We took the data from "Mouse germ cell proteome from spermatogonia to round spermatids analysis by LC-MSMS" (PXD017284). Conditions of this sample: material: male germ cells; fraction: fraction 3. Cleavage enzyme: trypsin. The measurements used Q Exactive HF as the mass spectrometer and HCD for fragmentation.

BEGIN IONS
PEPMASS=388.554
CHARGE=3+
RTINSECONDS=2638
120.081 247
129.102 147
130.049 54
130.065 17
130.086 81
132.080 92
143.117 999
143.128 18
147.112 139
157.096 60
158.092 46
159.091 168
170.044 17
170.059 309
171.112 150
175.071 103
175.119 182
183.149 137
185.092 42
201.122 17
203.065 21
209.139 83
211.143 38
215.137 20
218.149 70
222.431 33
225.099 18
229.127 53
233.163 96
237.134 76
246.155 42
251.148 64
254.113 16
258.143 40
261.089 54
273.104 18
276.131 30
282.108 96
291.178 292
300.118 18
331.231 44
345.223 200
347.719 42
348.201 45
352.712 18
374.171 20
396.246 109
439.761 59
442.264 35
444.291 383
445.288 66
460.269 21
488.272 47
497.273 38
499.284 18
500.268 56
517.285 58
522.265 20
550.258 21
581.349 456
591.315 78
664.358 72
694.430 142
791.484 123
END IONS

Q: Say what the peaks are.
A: a2 at 143.12, internal-SP-CO at 157.10, y1-NH3 at 158.09, b2 at 171.11, internal-DS-CO at 175.07, y1 at 175.12, internal-PL-CO at 183.15, internal-SP at 185.09, internal-DS at 203.07, internal-HV-CO at 209.14, internal-PL at 211.14, y2-NH3 at 229.13, internal-HV at 237.13, y2 at 246.16, internal-LH at 251.15, a3 at 258.14, internal-DSP-H2O at 282.11, y5^2 at 291.18, internal-DSP at 300.12, y3 at 345.22, y6^2 at 347.72, internal-PLH at 348.20, y7^2 at 396.25, y8^2 at 439.76, y4 at 444.29, y9-H2O^2 at 488.27, y9^2 at 497.27, y5 at 581.35, y6 at 694.43, y7 at 791.48

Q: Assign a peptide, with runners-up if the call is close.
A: GLDSPLHVVAR 0.99

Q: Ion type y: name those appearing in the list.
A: y1, y2, y3, y4, y5, y6, y7, y8 and y9.